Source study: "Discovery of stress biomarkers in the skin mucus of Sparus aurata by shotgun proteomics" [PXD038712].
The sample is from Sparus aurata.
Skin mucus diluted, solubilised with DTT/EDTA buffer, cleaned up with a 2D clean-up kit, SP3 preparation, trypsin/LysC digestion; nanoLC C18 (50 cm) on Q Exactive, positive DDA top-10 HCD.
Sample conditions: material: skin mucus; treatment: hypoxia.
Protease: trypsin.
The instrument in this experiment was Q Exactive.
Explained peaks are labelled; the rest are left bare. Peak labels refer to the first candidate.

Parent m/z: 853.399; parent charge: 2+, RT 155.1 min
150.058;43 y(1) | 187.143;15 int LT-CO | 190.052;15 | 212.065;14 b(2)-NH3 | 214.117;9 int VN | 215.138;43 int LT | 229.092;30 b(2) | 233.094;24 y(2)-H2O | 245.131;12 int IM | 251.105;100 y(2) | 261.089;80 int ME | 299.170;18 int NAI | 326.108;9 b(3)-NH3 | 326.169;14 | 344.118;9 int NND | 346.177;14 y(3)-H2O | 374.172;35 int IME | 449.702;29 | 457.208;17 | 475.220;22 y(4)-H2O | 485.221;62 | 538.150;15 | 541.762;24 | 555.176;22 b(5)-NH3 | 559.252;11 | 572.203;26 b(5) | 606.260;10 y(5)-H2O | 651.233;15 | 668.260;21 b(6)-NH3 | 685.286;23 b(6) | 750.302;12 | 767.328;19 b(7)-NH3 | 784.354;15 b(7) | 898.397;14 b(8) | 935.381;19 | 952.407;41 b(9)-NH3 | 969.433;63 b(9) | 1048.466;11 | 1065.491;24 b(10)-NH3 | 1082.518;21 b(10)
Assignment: NNNNDIVNAIMELTM (prob. 99%)
Modified residues: none
Formula: C69H116N20O26S2
Calculated monoisotopic mass: 1704.7811 Da
Explained intensity: 76%
Protein's organism: Sparus aurata
Measured neutral mass: 1704.783 Da
Stretches of unproven order: N3-D5, M11-L13